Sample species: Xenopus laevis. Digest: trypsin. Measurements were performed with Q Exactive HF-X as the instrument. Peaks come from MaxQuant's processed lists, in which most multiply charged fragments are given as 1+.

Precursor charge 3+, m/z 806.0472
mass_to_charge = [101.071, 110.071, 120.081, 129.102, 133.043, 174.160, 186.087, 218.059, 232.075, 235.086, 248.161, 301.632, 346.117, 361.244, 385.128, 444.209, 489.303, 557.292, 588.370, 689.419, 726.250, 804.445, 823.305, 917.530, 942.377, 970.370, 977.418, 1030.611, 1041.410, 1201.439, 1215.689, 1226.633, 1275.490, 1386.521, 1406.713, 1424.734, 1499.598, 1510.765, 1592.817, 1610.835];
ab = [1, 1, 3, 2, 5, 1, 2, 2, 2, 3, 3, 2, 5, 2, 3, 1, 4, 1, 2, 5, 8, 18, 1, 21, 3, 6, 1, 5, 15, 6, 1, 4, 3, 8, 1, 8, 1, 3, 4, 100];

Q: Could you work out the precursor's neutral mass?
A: 2415.120 Da, the result of (m/z minus 1.00728) times 3.

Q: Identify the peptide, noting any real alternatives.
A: SC[Carbamidomethyl]HPEDPFAC[Carbamidomethyl]GQILN[Deamidated]TVGAITK (confidence 0.99)

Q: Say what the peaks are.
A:
| m/z | ion |
|---|---|
| 101.071 | Imm-Q |
| 110.071 | Imm-H |
| 120.081 | Imm-F |
| 129.102 | y1-H2O |
| 133.043 | Imm-C(cam) |
| 186.087 | internal GQ |
| 218.059 | internal C[Carbamidomethyl]G |
| 232.075 | internal AC[Carbamidomethyl] |
| 248.161 | y2 |
| 346.117 | internal C[Carbamidomethyl]GQ |
| 361.244 | y3 |
| 385.128 | b3 |
| 489.303 | y5 |
| 588.370 | y6 |
| 689.419 | y7 |
| 726.250 | b6 |
| 804.445 | y8 |
| 823.305 | b7 |
| 917.530 | y9 |
| 942.377 | a8 |
| 970.370 | b8 |
| 1030.611 | y10 |
| 1041.410 | b9 |
| 1201.439 | b10 |
| 1215.689 | y12 |
| 1386.521 | b12 |
| 1499.598 | b13 |

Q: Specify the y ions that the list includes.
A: y2, y3, y5, y6, y7, y8, y9, y10 and y12.